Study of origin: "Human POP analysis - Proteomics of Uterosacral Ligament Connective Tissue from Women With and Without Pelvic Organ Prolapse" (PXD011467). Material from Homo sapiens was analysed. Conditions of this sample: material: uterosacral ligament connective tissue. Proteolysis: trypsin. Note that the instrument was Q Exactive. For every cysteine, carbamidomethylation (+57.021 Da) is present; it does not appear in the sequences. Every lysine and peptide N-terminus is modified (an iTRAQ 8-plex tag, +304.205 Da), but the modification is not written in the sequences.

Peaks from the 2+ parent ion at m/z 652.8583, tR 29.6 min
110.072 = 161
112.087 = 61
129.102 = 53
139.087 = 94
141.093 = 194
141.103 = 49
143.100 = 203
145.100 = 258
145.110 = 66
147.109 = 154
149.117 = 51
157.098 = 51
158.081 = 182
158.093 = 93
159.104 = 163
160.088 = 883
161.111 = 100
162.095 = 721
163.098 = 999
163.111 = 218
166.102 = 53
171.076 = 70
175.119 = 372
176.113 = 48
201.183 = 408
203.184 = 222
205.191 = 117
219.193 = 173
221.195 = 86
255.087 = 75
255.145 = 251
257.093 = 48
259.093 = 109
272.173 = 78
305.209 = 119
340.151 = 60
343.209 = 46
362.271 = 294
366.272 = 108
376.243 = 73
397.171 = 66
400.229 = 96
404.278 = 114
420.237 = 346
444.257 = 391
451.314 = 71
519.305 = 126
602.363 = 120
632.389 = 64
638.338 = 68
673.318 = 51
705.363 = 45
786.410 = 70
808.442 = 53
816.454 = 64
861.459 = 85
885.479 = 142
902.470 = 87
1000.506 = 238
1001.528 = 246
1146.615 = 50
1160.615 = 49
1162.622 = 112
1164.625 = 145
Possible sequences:
* DVLNDTAPR - 0.99
Formula: C48[13C]7H93N16[15N]O19; Bonds covered: 7 of 8; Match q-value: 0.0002; From protein: Glutamine--tRNA ligase (QARS1, P47897); Location: 559-567; Measured neutral mass: 1303.702 Da; Residues whose order the peaks leave open: N4-D5
Fragment ions:
ion	m/z
imm R-NH3	112.09
y1-NH3	158.09
y1	175.12
y2-NH3	255.15
y2	272.17
y3	343.21
b1	420.24
y4	444.26
b2	519.31
b3	632.39
y6	673.32
y7	786.41
b5	861.46
y8	885.48